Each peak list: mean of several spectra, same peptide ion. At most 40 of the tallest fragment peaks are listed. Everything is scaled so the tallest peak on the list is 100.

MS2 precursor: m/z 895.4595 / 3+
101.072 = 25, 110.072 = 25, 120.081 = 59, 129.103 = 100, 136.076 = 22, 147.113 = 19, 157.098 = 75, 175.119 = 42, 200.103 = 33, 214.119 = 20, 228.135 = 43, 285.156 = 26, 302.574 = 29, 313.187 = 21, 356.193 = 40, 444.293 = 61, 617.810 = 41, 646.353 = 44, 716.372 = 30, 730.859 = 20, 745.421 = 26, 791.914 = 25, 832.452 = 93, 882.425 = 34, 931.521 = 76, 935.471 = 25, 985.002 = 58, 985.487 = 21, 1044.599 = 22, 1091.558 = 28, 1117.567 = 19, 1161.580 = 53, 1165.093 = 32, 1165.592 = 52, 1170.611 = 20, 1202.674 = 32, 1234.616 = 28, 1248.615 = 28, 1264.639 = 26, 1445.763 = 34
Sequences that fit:
1. [Carbamyl]-IAQFNVVSEAHNEGTIVSVSDGVIR [very strong, 99%]
Molecular formula: C115H186N34O40
Matched intensity: 76%
Bond coverage: 16 of 24
From protein: ATP synthase subunit alpha (atpA, P0ABB0)
Taxon: Escherichia coli
Ion assignments: 129.103 = a1, 832.452 = y8, 931.521 = y9, 157.098 = b1, 444.293 = y4, 120.081 = immonium F, 985.002 = y19++, 1165.592 = y22++ M+1, 646.353 = y6, 228.135 = b2, 175.119 = y1, 356.193 = b3, 1445.763 = y14, 200.103 = int(AQ), 1165.093 = y22++, 1202.674 = y12, 716.372 = b6, 1091.558 = y21++, 745.421 = y7, 1264.639 = y24++, 935.471 = y18++, 110.072 = immonium H, 101.072 = immonium Q, 791.914 = y15++, 1044.599 = y10, 313.187 = int(NVV), 214.119 = int(NV)

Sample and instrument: Source species: Escherichia coli. The fragments were produced by HCD.